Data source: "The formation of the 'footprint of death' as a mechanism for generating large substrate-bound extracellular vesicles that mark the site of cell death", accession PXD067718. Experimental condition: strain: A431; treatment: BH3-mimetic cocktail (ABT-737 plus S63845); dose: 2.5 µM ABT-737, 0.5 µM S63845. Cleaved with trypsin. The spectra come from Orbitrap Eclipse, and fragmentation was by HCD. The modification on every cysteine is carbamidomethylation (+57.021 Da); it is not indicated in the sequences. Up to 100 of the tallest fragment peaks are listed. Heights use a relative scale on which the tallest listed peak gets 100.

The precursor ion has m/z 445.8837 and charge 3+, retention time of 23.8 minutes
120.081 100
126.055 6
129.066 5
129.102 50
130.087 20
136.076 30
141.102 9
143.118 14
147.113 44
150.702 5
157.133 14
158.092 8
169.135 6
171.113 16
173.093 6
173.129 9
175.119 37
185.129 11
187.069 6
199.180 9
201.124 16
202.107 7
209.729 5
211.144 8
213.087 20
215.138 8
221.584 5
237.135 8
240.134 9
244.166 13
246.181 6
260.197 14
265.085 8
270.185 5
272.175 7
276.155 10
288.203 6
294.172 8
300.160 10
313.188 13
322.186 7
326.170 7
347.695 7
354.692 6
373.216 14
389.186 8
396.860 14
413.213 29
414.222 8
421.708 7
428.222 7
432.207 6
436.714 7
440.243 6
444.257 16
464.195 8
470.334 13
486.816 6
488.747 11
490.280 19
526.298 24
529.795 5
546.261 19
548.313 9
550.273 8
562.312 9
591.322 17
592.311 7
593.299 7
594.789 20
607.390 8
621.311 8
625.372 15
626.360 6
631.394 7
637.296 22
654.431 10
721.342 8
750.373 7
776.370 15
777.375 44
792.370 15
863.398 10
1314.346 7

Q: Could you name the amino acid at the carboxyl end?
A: Arginine, symbol R.

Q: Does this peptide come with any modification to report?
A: No, none.

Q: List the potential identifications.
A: FPDLAAEKECR
ID confidence: 0.99

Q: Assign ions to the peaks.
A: 175.119 y1 +R | 464.195 y3 +EC | 792.370 y6 +AEK | 863.398 y7 +A | 432.207 y7++ | 488.747 y8++ +L | 326.170 y8+++ | 546.261 y9++ +D | 594.789 y10++ +P | 396.860 y10+++ | 158.092 y1-NH3 | 428.222 b8-NH3++ | 120.081 immonium F